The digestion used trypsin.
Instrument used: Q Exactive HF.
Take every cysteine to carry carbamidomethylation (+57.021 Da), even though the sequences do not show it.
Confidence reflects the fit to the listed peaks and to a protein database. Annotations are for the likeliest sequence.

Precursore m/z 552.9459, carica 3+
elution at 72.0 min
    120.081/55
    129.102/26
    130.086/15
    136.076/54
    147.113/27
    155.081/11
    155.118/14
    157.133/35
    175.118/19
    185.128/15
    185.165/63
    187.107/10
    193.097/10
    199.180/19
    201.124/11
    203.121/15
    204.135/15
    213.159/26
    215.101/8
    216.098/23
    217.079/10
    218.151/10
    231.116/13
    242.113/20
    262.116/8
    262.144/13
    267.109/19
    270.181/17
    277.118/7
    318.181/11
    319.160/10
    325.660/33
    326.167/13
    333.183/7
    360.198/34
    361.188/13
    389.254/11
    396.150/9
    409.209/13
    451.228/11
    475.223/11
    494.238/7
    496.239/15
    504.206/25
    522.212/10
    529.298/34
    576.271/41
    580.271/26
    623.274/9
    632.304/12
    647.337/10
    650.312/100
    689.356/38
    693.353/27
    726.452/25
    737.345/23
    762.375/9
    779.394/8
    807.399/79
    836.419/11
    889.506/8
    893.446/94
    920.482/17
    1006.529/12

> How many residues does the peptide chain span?
15 residues in total.

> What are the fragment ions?
y(1) +K 147.113, y(3) +FD 409.209, y(4) +S 496.239, y(6) +PG 650.312, y(6)++ 325.660, y(7) +S 737.345, b(2) +AI 185.128, b(4) +EH 451.228, b(5) +E 580.271, b(6) +L 693.353, b(7) +N 807.399, b(8) +I 920.482, y(1)-H2O 129.102, y(1)-NH3 130.086, y(6)-H2O 632.304, a(2) 157.133, int. SPG 242.113, int. EHE 396.150, int. HELN 494.238, int. PGSFD 504.206, imm(F) 120.081

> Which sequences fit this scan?
1. AIEHELNISPGSFDK (99%)

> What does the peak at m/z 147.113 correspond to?
Ion y(1) is the peak at m/z 147.113: the last residue (K), charge 1+.

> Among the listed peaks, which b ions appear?
b2, b4, b5, b6, b7 and b8.

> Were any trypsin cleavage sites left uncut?
There are none.